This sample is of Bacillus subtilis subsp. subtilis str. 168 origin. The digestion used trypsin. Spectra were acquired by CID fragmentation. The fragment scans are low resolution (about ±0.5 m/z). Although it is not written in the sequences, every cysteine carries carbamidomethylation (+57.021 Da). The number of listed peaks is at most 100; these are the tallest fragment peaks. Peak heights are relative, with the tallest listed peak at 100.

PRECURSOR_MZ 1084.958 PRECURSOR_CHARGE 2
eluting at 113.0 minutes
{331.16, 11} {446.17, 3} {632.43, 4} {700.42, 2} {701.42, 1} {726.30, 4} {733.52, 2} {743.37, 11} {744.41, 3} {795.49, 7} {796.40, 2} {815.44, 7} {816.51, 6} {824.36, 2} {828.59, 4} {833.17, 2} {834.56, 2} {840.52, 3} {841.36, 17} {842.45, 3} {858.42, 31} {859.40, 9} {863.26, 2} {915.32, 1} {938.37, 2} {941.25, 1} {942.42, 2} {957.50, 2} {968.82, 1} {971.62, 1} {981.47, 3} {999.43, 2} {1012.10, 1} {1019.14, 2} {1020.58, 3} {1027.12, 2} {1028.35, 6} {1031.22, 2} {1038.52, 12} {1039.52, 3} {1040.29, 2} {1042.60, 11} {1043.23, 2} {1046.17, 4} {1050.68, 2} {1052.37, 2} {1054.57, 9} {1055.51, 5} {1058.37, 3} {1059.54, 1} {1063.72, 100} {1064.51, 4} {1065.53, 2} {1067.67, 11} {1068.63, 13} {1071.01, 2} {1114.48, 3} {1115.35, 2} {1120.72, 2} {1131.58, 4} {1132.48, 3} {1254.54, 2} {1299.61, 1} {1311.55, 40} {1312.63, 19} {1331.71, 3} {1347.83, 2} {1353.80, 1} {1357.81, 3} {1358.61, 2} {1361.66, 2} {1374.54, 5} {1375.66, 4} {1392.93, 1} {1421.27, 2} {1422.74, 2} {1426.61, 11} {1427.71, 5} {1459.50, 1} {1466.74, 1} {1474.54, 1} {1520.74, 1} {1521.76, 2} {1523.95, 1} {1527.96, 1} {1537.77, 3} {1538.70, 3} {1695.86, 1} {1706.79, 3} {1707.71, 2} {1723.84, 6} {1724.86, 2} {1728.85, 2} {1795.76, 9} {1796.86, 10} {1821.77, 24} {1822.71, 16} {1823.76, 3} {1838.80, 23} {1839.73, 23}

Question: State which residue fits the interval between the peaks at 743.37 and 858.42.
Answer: That is a gap of 115.05, so it matches aspartate (D) (residue mass 115.03).

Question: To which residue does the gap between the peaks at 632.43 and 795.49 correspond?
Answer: The residue matching the gap of 163.06 is tyrosine (Y), residue mass 163.06.

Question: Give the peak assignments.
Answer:
| m/z | ion |
|---|---|
| 331.16 | y3 +PSK |
| 446.17 | y4 +D |
| 632.43 | y5 +W |
| 795.49 | y6 +Y |
| 981.47 | y7 +W |
| 1038.52 | y8 +G |
| 1254.54 | y10 +SE |
| 1311.55 | y11 +G |
| 1426.61 | y12 +D |
| 999.43 | y16++ |
| 743.37 | b6 |
| 858.42 | b7 +D |
| 1131.58 | b10 +GSE |
| 1374.54 | b12 +GW |
| 1537.77 | b13 +Y |
| 1723.84 | b14 +W |
| 1838.80 | b15 +D |
| 1020.58 | y8-H2O |
| 726.30 | b6-NH3 |
| 840.52 | b7-H2O |
| 841.36 | b7-NH3 |
| 1114.48 | b10-NH3 |
| 1706.79 | b14-NH3 |
| 1821.77 | b15-NH3 |
| 744.41 | b6 isotope |
| 796.40 | y6 isotope |
| 842.45 | b7-NH3 isotope |
| 859.40 | b7 isotope |
| 1039.52 | y8 isotope |
| 1115.35 | b10-NH3 isotope |
| 1132.48 | b10 isotope |
| 1312.63 | y11 isotope |
| 1375.66 | b12 isotope |
| 1427.71 | y12 isotope |
| 1538.70 | b13 isotope |
| 1707.71 | b14-NH3 isotope |
| 1724.86 | b14 isotope |
| 1822.71 | b15-NH3 isotope |
| 1839.73 | b15 isotope |

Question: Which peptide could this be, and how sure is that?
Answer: (+43.01)-AGNRWDDGSEGWYWDPSK
Reliability: 85%

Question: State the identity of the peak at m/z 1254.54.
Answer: The peak at m/z 1254.54 is the ion y10, which here means the last 10 residues (SEGWYWDPSK), charge 1+.

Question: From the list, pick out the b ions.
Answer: b6, b7, b10, b12, b13, b14 and b15.